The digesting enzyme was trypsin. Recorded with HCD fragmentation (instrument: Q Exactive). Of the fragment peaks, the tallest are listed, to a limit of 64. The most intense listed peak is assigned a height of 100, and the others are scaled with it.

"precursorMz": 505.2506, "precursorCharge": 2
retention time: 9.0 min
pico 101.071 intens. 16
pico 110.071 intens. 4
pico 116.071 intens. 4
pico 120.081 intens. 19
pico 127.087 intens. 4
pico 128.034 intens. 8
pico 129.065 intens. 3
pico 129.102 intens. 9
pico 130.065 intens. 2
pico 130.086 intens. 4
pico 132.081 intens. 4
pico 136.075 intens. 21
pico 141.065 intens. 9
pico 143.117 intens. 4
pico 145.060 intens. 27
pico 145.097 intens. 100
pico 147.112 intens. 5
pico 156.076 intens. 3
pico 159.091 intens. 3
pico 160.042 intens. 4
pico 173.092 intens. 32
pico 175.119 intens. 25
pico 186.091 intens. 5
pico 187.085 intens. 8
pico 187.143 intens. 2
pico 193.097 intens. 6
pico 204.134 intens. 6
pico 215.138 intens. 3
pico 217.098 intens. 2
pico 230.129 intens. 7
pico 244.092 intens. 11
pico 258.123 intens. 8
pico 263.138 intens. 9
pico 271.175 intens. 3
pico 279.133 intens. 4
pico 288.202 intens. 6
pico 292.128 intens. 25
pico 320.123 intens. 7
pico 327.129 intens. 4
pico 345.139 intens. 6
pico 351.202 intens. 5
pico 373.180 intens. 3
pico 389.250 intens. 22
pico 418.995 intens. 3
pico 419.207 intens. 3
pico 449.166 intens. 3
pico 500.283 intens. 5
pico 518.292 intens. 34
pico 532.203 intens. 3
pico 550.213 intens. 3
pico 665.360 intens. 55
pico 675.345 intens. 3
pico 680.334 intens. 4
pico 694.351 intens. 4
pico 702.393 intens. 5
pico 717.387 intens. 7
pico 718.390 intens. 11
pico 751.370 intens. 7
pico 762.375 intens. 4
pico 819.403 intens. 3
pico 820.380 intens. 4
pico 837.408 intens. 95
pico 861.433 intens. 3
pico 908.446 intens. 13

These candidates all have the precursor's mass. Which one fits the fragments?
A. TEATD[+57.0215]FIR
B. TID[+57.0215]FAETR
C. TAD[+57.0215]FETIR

Pick C, TAD[+57.0215]FETIR. Matched fragment ions of the b and y series: 3 for A, 3 for B and 10 for C.

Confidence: highly likely
Fragment annotation: 145.097 -> a_2; 837.408 -> y_6; 665.360 -> y_5; 518.292 -> y_4; 173.092 -> b_2; 175.119 -> y_1; 292.128 -> int D[+57.0215]F-CO; 389.250 -> y_3; 120.081 -> imm(F); 908.446 -> y_7; 244.092 -> int AD[+57.0215]; 320.123 -> int D[+57.0215]F; 345.139 -> b_3; 288.202 -> y_2; 500.283 -> y_4-H2O; 820.380 -> y_6-NH3; 327.129 -> b_3-H2O; 419.207 -> y_6++; 215.138 -> int TI; 271.175 -> y_2-NH3; 449.166 -> int D[+57.0215]FE; 819.403 -> y_6-H2O; 550.213 -> int D[+57.0215]FET; 187.143 -> int TI-CO